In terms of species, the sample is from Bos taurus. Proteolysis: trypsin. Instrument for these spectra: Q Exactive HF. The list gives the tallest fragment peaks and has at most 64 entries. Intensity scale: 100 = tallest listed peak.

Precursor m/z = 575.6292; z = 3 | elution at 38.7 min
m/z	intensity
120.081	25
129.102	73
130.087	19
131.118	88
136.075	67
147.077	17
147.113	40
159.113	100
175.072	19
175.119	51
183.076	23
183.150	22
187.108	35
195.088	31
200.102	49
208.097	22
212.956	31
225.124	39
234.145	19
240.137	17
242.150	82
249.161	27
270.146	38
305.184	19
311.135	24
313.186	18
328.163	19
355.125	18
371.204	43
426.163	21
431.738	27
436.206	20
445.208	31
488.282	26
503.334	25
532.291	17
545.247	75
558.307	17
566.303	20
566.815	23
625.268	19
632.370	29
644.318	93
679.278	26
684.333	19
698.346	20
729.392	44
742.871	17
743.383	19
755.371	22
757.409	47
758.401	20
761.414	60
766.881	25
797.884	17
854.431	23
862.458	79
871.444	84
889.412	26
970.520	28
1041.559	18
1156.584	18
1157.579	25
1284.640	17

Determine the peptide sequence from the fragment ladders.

Taking the precursor at m/z 575.6292 with its charge of 3+, we get a neutral mass of 1723.866 Da.

Series: y; read from: C-terminus; start: water plus a proton (19.018):
y1 147.113: +128.095 = K
y2 234.145: +87.032 = S
y3 371.204: +137.059 = H
y4 545.247: +174.043 = C(+71.04)
y5 644.318: +99.071 = V
y6 757.409: +113.091 = L/I
y7 871.444: +114.035 = N
y8 970.520: +99.076 = V
y9 1041.559: +71.039 = A
y10 1156.584: +115.025 = D
y11 1284.640: +128.056 = Q
From: last y ion; to: whole peptide (MH+); difference: 440.23 = an unread stretch

Reading from the N-terminal end, the b series starts at a proton (1.007):
b2 242.150: +241.143 = a gap consistent with L/I + Q
b3 313.186: +71.036 = A
b ion 684.333: +371.147 = an unread stretch
b ion 755.371: +71.038 = A
b ion 854.431: +99.060 = V

b 313.186 plus y 1284.640 differs from the neutral mass plus two protons by 128.05 = Q

From these steps alone: [241.143]AQQDAVNLVC(+71.04)HSK. I and L are not distinguished.

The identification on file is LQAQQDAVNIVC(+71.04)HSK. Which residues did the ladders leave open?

- LQ: calculated 241.143, observed 241.143
Calculated mass 1723.868 Da; observed 1723.866 Da.

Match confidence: firm
Peak assignments: y1-H2O 129.10, y1-NH3 130.09, y1 147.11, b2-NH3 225.12, y2 234.15, b2 242.15, b3 313.19, QAQ internal 328.16, y3 371.20, y4 545.25, y5 644.32, b6 684.33, y12-NH3²⁺ 698.35, b7 755.37, y6 757.41, y14-NH3²⁺ 797.88, b8 854.43, y7 871.44, y8 970.52, y9 1041.56, y10 1156.58, y10 iso1 1157.58, y11 1284.64